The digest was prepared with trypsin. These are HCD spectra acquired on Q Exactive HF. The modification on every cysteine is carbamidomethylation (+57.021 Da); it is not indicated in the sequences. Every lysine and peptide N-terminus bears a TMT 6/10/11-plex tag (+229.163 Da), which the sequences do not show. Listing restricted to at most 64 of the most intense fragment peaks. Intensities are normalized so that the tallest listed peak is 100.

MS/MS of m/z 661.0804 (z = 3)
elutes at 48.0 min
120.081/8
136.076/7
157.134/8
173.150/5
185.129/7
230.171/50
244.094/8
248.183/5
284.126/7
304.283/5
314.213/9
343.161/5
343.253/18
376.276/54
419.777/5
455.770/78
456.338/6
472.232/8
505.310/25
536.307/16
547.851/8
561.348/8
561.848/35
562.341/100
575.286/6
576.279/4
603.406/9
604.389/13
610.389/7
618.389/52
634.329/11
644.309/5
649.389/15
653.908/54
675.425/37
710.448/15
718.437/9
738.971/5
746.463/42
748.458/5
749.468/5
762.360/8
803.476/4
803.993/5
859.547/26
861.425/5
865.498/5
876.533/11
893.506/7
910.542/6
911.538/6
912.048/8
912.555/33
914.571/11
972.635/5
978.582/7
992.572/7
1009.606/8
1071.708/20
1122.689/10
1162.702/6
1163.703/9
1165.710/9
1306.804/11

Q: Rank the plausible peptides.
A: AGLRPADVILAIGEK, probability 99%

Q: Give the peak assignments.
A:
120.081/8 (none)
136.076/7 (none)
157.134/8 (internal LA-CO)
173.150/5 (none)
185.129/7 (internal LA)
230.171/50 (cleaved tag)
244.094/8 (none)
248.183/5 (none)
284.126/7 (internal PAD)
304.283/5 (none)
314.213/9 (b4++)
343.161/5 (none)
343.253/18 (none)
376.276/54 (y1)
419.777/5 (none)
455.770/78 (b7++)
456.338/6 (none)
472.232/8 (none)
505.310/25 (none)
536.307/16 (none)
547.851/8 (none)
561.348/8 (none)
561.848/35 (b9++)
562.341/100 (y3)
575.286/6 (none)
576.279/4 (none)
603.406/9 (none)
604.389/13 (none)
610.389/7 (b4-NH3)
618.389/52 (b10++)
634.329/11 (none)
644.309/5 (none)
649.389/15 (none)
653.908/54 (b11++)
675.425/37 (y4)
710.448/15 (b12++)
718.437/9 (none)
738.971/5 (b13++)
746.463/42 (y5)
748.458/5 (none)
749.468/5 (none)
762.360/8 (none)
803.476/4 (b14++)
803.993/5 (y13-NH3++)
859.547/26 (y6)
861.425/5 (none)
865.498/5 (none)
876.533/11 (none)
893.506/7 (b7-NH3)
910.542/6 (b7)
911.538/6 (b7 isotope)
912.048/8 (none)
912.555/33 (none)
914.571/11 (none)
972.635/5 (y7)
978.582/7 (none)
992.572/7 (b8-NH3)
1009.606/8 (b8)
1071.708/20 (y8)
1122.689/10 (b9)
1162.702/6 (none)
1163.703/9 (none)
1165.710/9 (none)
1306.804/11 (b11)